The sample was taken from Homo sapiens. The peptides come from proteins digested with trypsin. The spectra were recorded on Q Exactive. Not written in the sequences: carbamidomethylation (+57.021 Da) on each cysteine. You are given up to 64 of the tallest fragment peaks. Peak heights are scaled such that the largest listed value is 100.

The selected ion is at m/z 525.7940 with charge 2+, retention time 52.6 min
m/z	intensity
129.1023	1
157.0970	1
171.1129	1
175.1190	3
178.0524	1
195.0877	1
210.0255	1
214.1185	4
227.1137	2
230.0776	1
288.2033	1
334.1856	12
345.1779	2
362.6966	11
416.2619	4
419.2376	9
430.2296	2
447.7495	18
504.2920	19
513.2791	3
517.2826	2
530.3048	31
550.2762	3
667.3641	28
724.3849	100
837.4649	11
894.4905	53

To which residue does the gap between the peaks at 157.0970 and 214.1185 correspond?
Taking the difference yields 57.0215, in agreement with glycine (G), residue mass 57.0215.

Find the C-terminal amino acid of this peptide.
Arginine (R).

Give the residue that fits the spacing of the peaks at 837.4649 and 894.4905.
That is a gap of 57.0256, so it matches glycine (G) (residue mass 57.0215).

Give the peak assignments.
724.3849 = y6 | 894.4905 = y8 | 530.3048 = y4 | 667.3641 = y5 | 447.7495 = y8++ | 334.1856 = y5++ | 362.6966 = y6++ | 837.4649 = y7 | 419.2376 = y7++ | 416.2619 = y3 | 214.1185 = b2 | 175.1190 = y1 | 513.2791 = y4-NH3 | 517.2826 = precursor-NH3++ | 430.2296 = b8-NH3++ | 195.0877 = internal GH | 157.0970 = b1 | 288.2033 = y2 | 129.1023 = a1 | 171.1129 = internal GL

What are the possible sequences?
[Carbamyl]-LGLGHNQIR
Reliability: 0.90

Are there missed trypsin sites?
No.

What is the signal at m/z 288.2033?
Peak at m/z 288.2033, assigned y2: the last 2 residues (IR), charge 1+.